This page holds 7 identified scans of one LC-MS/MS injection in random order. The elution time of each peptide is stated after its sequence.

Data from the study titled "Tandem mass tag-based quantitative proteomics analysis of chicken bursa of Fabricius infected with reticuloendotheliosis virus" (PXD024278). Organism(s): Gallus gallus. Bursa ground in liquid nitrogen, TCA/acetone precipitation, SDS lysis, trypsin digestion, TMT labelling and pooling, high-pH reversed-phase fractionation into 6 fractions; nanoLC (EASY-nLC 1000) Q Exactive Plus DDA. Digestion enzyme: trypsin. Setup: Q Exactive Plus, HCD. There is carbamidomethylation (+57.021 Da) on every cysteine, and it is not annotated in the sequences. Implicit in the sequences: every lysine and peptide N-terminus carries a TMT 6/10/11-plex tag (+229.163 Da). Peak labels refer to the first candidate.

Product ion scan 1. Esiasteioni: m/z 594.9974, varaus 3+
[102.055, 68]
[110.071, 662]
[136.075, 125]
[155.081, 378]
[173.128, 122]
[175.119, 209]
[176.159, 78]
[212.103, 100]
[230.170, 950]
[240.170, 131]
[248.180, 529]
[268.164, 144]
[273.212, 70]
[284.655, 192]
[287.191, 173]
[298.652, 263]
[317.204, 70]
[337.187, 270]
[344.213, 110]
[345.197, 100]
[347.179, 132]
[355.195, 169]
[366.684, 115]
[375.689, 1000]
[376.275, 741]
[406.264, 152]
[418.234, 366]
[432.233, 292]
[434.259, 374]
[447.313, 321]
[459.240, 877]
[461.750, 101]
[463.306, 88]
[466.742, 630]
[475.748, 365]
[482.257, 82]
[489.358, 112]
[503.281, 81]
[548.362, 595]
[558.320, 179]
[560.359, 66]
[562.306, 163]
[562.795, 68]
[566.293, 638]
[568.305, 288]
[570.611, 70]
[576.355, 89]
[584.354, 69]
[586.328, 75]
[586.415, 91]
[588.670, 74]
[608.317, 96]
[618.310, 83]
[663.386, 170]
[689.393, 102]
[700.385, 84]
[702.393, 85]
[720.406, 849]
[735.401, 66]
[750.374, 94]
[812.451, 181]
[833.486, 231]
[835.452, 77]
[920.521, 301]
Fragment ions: 110.071: immonium H, 155.081: PG internal, 230.170: tag ion, 268.164: PGL internal, 298.652: b3++, 344.213: b1, 347.179: b4++, 355.195: PGLS internal, 366.684: b5-H2O++, 375.689: b5++, 376.275: y1, 432.233: b6++, 447.313: y2, 459.240: b2, 466.742: b7-H2O++, 475.748: b7++, 548.362: y3, 568.305: a3, 618.310: b10++, 663.386: y4, 702.393: y5-H2O, 720.406: y5, 750.374: b5, 833.486: y6, 920.521: y7
Peptide: NDHPGLSIGDTAK [near certain, 99%]
Eluted at 16.3 min

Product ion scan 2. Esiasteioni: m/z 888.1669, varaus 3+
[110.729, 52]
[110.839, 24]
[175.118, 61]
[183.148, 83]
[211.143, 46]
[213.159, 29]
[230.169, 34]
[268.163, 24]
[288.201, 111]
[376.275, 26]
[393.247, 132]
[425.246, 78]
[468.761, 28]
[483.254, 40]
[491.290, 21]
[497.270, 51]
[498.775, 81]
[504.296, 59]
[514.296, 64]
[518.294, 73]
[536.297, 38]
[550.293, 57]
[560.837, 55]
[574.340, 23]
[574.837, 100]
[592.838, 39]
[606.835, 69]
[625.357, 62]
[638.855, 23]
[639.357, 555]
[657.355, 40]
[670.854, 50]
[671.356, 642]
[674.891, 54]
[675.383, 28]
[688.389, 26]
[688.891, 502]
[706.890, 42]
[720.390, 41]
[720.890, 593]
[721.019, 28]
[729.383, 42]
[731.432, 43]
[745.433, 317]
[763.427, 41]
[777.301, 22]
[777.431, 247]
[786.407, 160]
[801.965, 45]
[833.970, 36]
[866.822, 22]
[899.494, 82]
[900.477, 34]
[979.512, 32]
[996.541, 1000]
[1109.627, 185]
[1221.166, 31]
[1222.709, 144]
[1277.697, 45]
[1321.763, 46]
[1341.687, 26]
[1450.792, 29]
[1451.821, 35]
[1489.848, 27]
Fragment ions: 175.118: y1, 183.148: LP-CO internal, 211.143: LP internal, 213.159: VL internal, 230.169: tag ion, 268.163: PLG internal, 288.201: y2, 425.246: b3++, 468.761: b4++, 483.254: PLGSQ internal, 497.270: y4-NH3, 498.775: y9++, 514.296: y4, 550.293: b5++, 606.835: b6++, 671.356: b7++, 720.890: b8++, 729.383: y6, 777.431: b9++, 786.407: y7, 833.970: b10++, 899.494: y8, 979.512: y9-NH3, 996.541: y9, 1109.627: y10, 1222.709: y11, 1489.848: b9-CH4SO
Peptide: M[Oxidation]KDSYLEVLLPLGSQPEIR [near certain, 99%]
Eluted at 31.9 min

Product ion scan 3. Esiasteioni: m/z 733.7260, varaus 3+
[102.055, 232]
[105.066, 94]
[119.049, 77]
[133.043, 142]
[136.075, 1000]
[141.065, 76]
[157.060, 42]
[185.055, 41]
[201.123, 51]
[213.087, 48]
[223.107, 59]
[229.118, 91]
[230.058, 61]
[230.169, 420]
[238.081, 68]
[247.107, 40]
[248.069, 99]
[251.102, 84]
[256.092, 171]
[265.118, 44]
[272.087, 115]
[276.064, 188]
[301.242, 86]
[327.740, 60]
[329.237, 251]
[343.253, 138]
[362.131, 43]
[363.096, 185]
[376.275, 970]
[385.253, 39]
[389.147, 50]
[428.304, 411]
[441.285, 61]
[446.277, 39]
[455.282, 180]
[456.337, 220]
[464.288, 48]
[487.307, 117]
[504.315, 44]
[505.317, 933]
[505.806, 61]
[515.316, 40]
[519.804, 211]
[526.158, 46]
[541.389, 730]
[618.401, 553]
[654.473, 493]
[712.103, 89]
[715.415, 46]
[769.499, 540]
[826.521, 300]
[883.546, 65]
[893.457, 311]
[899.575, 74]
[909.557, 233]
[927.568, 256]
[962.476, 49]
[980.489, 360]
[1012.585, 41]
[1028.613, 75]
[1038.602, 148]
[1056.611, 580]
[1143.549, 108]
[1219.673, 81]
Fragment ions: 102.055: immonium E, 133.043: immonium C(cam), 136.075: immonium Y, 201.123: LD-CO internal, 223.107: YS-CO internal, 229.118: LD internal, 230.058: SC-H2O internal, 230.169: tag ion, 248.069: SC internal, 251.102: YS internal, 276.064: CD internal, 301.242: a1, 329.237: b1, 363.096: SCD internal, 376.275: y1, 389.147: CDL internal, 428.304: b2, 487.307: y2-H2O, 505.317: y2, 526.158: YSCD internal, 541.389: b3, 618.401: y3, 654.473: b4, 715.415: y4-H2O, 769.499: b5, 826.521: b6, 893.457: y5, 899.575: a7, 909.557: b7-H2O, 927.568: b7, 962.476: y6-H2O, 980.489: y6, 1028.613: a8, 1038.602: b8-H2O, 1056.611: b8, 1143.549: y7, 1219.673: b9
Peptide: VVLLDGTEYSCDLEK [near certain, 99%]
Eluted at 29.3 min

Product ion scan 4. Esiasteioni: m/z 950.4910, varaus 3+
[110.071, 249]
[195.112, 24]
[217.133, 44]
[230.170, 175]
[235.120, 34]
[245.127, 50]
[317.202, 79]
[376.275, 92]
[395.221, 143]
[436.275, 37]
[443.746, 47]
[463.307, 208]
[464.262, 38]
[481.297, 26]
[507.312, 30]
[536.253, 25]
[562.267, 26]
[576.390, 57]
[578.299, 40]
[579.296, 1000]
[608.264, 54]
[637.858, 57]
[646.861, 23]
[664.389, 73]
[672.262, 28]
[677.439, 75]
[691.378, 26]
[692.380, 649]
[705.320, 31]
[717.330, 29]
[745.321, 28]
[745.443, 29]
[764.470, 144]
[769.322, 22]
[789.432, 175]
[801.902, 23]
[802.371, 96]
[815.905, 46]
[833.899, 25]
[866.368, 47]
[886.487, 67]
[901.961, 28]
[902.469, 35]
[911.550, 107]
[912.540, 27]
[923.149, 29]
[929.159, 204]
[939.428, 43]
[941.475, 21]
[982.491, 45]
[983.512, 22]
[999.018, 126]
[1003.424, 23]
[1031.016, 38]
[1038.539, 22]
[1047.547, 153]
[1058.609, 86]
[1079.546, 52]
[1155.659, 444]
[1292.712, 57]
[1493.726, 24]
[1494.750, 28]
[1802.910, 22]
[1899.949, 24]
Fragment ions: 110.071: immonium H, 195.112: PP internal, 217.133: PF-CO internal, 230.170: tag ion, 235.120: HP internal, 245.127: PF internal, 317.202: b1, 376.275: y1, 436.275: a2, 463.307: y2, 536.253: PPPPM[Oxidation] internal, 576.390: y3, 579.296: b3, 637.858: y9-H2O++, 646.861: y9++, 664.389: a4, 672.262: PPM[Oxidation]QSD internal, 677.439: y4, 692.380: b4, 764.470: y5, 789.432: b5, 886.487: b6, 929.159: parent-CH4SO+++, 982.491: y15++, 999.018: y16-CH4SO++, 1031.016: y16++, 1047.547: y17-CH4SO++, 1058.609: y7, 1079.546: y17++, 1155.659: y8, 1292.712: y9
Peptide: SFDIPPPPM[Oxidation]QSDHPFFSTISK [near certain, 99%]
Eluted at 29.0 min

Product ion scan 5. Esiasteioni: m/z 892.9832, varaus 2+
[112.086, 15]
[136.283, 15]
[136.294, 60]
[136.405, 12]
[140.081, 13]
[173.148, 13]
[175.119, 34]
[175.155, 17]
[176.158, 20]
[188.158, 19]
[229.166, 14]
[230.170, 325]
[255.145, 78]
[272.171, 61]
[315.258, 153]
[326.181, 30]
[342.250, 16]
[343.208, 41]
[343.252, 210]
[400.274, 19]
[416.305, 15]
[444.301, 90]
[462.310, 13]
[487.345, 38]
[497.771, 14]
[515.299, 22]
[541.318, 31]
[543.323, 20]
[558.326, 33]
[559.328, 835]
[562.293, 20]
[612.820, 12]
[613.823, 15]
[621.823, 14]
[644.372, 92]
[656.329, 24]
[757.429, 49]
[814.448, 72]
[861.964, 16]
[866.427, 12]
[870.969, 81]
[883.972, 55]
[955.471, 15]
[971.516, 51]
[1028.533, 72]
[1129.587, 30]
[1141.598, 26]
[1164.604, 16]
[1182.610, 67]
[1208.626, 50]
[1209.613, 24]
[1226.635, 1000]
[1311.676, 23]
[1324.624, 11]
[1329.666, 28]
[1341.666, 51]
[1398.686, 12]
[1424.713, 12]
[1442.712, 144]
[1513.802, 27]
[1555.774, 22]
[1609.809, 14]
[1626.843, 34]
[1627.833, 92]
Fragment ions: 112.086: immonium R-NH3, 175.119: y1, 230.170: tag ion, 255.145: y2-NH3, 272.171: y2, 315.258: a1, 326.181: y3-NH3, 343.208: y3, 343.252: b1, 416.305: a2, 444.301: b2, 541.318: b3-H2O, 543.323: y5, 559.328: b3, 613.823: y12++, 644.372: y6, 757.429: b5, 814.448: b6, 883.972: parent-H2O++, 971.516: y9, 1028.533: y10, 1129.587: y11, 1141.598: b9, 1208.626: y12-H2O, 1209.613: y12-NH3, 1226.635: y12, 1324.624: y13-NH3, 1329.666: b11, 1341.666: y13, 1424.713: y14-H2O, 1442.712: y14, 1513.802: b13
Peptide: ITDPTGPTETSIAPR [near certain, 99%]
Eluted at 19.6 min

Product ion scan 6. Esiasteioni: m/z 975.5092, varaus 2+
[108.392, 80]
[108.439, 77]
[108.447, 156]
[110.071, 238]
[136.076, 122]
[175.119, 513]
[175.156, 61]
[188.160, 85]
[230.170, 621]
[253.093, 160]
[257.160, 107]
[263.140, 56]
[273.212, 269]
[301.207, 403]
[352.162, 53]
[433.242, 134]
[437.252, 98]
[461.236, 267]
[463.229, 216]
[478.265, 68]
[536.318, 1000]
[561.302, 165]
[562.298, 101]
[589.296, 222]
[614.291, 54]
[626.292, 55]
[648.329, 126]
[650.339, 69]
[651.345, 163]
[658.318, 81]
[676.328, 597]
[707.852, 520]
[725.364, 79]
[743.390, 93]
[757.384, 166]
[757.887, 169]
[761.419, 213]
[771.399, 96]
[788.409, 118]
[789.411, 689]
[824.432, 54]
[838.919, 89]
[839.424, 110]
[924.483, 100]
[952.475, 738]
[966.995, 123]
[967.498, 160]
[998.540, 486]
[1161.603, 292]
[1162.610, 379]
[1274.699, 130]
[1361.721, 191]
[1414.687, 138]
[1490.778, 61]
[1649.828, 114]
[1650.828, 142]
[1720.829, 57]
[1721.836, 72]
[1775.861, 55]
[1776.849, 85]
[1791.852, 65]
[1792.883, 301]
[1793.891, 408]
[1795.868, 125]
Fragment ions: 110.071: immonium H, 136.076: immonium Y, 175.119: y1, 230.170: tag ion, 253.093: HD internal, 257.160: y2-NH3, 263.140: VY internal, 273.212: a1, 301.207: b1, 352.162: HDV internal, 433.242: a2, 437.252: y3, 461.236: b2, 463.229: PLHD internal, 536.318: y4, 561.302: a3, 562.298: PLHDV internal, 589.296: b3, 648.329: a4, 650.339: b9++, 651.345: y5, 658.318: b4-H2O, 676.328: b4, 707.852: b10++, 725.364: PLHDVY internal, 757.384: b11++, 757.887: b11++ M+1, 761.419: a5, 771.399: b5-H2O, 788.409: y6, 789.411: b5, 838.919: b12++, 839.424: b12++ M+1, 924.483: a6, 952.475: b6, 966.995: parent-NH3++, 967.498: parent-NH3++ M+1, 998.540: y8, 1161.603: y9, 1162.610: b8, 1274.699: y10, 1361.721: y11, 1414.687: b10
Peptide: ACQSIYPLHDVYVR [near certain, 99%]
Eluted at 21.8 min

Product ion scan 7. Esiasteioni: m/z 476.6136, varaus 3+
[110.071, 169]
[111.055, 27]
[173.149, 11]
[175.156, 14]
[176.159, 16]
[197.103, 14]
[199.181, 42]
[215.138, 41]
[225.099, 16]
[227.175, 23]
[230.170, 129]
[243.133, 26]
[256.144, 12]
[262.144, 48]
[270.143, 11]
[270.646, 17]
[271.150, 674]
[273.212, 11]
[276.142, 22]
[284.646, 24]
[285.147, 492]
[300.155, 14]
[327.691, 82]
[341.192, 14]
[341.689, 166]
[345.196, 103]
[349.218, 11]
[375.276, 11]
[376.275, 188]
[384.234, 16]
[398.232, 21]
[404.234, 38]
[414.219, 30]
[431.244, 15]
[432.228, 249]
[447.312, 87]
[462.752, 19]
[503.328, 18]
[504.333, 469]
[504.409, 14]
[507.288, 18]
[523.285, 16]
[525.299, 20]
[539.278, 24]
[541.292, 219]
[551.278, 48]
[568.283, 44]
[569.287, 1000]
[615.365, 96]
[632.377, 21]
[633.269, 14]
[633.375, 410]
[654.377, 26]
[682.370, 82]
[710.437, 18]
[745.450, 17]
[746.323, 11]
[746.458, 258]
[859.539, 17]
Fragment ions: 110.071: immonium H, 197.103: SH-CO internal, 199.181: IL-CO internal, 215.138: LE-CO internal, 225.099: SH internal, 227.175: IL internal, 230.170: tag ion, 243.133: LE internal, 276.142: b3-H2O++, 285.147: b3++, 300.155: LEG internal, 341.689: b4++, 345.196: b1, 376.275: y1, 398.232: b5++, 404.234: a2, 414.219: b2-H2O, 432.228: b2, 447.312: y2, 462.752: b6++, 504.333: y3, 541.292: a3, 551.278: b3-H2O, 569.287: b3, 615.365: y4-H2O, 633.375: y4, 654.377: a4, 682.370: b4, 746.458: y5, 859.539: y6
Peptide: DSHILEGAK [near certain, 99%]
Eluted at 15.1 min